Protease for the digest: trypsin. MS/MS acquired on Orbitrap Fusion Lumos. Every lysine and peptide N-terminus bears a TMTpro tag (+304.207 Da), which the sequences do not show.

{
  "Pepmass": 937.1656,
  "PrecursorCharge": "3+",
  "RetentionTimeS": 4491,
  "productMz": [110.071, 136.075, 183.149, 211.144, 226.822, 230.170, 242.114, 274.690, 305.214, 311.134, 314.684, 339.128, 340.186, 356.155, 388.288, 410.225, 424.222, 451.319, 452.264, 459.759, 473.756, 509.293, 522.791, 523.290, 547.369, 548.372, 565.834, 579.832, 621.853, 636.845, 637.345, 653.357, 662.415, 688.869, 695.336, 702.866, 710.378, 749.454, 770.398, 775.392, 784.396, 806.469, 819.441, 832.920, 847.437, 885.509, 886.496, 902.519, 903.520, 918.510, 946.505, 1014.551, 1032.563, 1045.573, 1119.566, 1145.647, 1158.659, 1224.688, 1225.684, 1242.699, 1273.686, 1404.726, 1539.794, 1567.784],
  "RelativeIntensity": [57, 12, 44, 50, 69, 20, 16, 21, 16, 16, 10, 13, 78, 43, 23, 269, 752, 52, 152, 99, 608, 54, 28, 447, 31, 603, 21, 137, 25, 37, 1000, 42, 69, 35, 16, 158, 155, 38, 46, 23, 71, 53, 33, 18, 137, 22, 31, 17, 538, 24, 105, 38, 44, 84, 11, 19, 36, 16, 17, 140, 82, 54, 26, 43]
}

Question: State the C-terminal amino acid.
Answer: K, lysine.

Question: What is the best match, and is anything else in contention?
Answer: GQYGHVVIDMYPLEPGSNPK
Reliability: 0.99
Other candidates: none found

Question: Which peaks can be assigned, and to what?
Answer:
110.071 → Imm-H
136.075 → Imm-Y
183.149 → int. PL-CO
211.144 → int. PL
242.114 → int. PGS
274.690 → y2++
305.214 → intact tag
340.186 → int. PLE
356.155 → int. PGSN
424.222 → b5++
451.319 → y1
452.264 → y6++
473.756 → b6++
523.290 → b7++
548.372 → y2
579.832 → b8++
621.853 → y9++
637.345 → b9++
653.357 → b3
662.415 → y3
702.866 → b10++
710.378 → b4
775.392 → b11-H2O++
784.396 → b11++
806.469 → y5
819.441 → a5
832.920 → b12++
847.437 → b5
885.509 → y6-H2O
886.496 → y6-NH3
903.520 → y6
918.510 → a6
946.505 → b6
1014.551 → y7-H2O
1032.563 → y7
1045.573 → b7
1145.647 → y8
1158.659 → b8
1224.688 → y9-H2O
1225.684 → y9-NH3
1242.699 → y9
1273.686 → b9
1404.726 → b10
1539.794 → a11
1567.784 → b11

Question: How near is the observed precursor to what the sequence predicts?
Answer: With a calculated m/z of 937.1661, the error comes to -0.6 ppm.

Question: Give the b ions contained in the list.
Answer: b3, b4, b5, b6, b7, b8, b9, b10, b11 and b12.